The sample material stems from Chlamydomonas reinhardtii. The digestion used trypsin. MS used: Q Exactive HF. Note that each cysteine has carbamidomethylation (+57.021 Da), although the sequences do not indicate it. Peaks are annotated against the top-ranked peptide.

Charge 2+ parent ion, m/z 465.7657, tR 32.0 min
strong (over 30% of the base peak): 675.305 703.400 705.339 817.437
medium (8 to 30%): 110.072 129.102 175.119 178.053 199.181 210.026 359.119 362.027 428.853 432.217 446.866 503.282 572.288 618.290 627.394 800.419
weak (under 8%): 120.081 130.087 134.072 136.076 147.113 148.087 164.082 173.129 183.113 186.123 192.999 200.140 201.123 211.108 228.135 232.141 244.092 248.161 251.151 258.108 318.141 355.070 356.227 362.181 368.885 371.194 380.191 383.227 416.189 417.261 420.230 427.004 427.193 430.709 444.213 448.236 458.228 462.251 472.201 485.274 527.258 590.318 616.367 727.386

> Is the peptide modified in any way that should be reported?
No, there is none to report.

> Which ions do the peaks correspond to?
129.102 (y1-H2O), 130.087 (y1-NH3), 147.113 (y1), 200.140 (a2), 211.108 (b2-NH3), 228.135 (b2), 356.227 (y3-H2O), 371.194 (internal LEQ), 458.228 (internal SLEQ), 485.274 (y4-H2O), 503.282 (y4), 616.367 (y5), 703.400 (y6), 800.419 (y7-NH3), 817.437 (y7)

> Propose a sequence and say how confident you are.
LNSLEQVK
Conf.: 99%
Close rivals: none

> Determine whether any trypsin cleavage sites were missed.
None were missed.